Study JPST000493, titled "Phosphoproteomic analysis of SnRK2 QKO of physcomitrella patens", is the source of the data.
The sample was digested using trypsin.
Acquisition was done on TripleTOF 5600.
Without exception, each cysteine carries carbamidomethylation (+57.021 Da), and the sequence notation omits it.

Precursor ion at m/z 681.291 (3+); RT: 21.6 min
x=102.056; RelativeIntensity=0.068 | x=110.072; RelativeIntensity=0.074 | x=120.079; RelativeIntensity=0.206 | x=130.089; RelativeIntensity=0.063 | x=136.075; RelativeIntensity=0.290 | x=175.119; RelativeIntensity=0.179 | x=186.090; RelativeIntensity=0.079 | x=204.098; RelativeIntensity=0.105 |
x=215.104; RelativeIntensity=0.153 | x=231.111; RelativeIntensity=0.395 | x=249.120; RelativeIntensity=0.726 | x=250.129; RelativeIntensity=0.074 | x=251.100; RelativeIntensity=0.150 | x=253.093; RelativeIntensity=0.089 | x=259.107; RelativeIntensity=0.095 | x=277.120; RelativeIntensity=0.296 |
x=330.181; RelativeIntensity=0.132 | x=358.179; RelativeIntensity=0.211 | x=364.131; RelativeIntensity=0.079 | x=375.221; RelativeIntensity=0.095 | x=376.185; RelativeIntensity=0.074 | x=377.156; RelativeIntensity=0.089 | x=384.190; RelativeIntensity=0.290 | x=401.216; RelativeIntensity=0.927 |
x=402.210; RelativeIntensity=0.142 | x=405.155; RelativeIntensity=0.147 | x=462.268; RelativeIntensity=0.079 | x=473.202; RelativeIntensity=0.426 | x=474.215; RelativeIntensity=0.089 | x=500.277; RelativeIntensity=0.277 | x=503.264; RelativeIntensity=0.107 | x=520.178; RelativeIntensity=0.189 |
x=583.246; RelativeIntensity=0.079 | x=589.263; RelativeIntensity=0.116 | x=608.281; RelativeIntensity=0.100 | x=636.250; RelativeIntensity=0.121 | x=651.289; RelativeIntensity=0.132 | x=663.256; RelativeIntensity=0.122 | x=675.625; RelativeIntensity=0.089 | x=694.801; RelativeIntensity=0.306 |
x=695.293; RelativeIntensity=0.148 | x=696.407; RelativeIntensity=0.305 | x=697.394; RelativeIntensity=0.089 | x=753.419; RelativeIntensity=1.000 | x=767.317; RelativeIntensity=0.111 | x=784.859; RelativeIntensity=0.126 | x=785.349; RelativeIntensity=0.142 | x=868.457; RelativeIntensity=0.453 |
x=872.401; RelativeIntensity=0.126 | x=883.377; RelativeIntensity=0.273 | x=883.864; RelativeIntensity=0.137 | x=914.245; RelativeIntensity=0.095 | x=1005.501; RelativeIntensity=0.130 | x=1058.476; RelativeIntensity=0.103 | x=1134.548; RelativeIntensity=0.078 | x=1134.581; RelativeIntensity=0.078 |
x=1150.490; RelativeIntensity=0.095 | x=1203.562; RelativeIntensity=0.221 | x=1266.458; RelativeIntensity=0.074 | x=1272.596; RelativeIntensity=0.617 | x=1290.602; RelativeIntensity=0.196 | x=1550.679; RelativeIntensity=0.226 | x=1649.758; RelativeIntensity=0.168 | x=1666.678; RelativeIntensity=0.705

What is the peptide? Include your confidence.
EFVDYSS[Phospho]EHDGPVVPER 85%; else EFVDYS[Phospho]SEHDGPVVPER 15%
Same sequence; the site is what is uncertain.

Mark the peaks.
175.119 -> y1; 401.216 -> y3; 500.277 -> y4; 696.407 -> y6; 753.419 -> y7; 868.457 -> y8; 1005.501 -> y9; 503.264 -> y9²⁺; 1134.548 -> y10; 651.289 -> y11²⁺; 694.801 -> y12²⁺; 1666.678 -> y14; 883.377 -> y15²⁺; 277.120 -> b2; 376.185 -> b3; 384.190 -> y3-NH3; 1203.562 -> y11-H3PO4; 1290.602 -> y12-H3PO4; 767.317 -> y13-H2O²⁺; 784.859 -> y14-H3PO4²⁺; 259.107 -> b2-H2O; 358.179 -> b3-H2O; 473.202 -> b4-H2O; 102.056 -> a1; 249.120 -> a2; 675.625 -> p-NH3³⁺; 215.104 -> int. VD; 253.093 -> int. HD; 110.072 -> immonium H; 120.079 -> immonium F; 136.075 -> immonium Y

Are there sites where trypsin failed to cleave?
None present.